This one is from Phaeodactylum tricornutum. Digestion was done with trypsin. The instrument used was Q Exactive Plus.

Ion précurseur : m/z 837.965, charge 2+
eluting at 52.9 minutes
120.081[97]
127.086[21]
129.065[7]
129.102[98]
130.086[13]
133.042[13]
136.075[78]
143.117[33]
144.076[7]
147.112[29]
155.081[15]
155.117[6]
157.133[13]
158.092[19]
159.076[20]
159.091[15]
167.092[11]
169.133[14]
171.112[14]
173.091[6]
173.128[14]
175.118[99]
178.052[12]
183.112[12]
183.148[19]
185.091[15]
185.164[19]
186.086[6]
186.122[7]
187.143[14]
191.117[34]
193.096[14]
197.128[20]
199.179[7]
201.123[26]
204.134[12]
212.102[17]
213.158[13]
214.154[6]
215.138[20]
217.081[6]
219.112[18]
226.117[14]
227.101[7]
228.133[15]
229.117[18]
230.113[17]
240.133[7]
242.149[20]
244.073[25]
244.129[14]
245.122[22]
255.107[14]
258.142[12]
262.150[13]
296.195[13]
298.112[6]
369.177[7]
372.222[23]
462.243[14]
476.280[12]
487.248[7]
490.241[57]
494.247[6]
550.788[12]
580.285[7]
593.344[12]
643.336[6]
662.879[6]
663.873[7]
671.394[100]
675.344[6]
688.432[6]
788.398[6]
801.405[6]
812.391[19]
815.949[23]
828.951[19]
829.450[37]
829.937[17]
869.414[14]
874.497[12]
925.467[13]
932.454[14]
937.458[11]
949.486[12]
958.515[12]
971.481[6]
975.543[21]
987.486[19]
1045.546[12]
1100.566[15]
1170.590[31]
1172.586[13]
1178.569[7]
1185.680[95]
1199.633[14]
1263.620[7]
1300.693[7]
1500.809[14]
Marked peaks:
120.08: imm. F
158.09: y1-NH3
173.13: int. VT-CO
175.12: y1
183.11: int. VT-H2O
185.16: int. LV-CO
187.14: int. IT-CO
191.12: a2
197.13: int. IT-H2O
201.12: int. VT
213.16: int. LV
215.14: int. IT
219.11: b2
245.12: y2-NH3
262.15: y2
462.24: a4
476.28: y4
490.24: b4
494.25: b8++
550.79: b9++
593.34: y10++
662.88: y11-NH3++
671.39: y11++
688.43: y6
828.95: parent-H2O++
829.45: parent-NH3++
874.50: y7
958.52: y8-NH3
975.54: y8
987.49: b8
1100.57: b9
1185.68: y10
1199.63: b10
1300.69: b11
1500.81: b13
What it could be:
#1 AFDRPITE(cam)LVTLSR 90%
Elemental formula: C74H123N21O23
Monoisotopic mass: 1673.9101 Da
Bond coverage: 11 of 13
Species: Phaeodactylum tricornutum
Measured neutral mass: 1673.915 Da
Order not fixed by the main ion series: A1-F2, P5-I6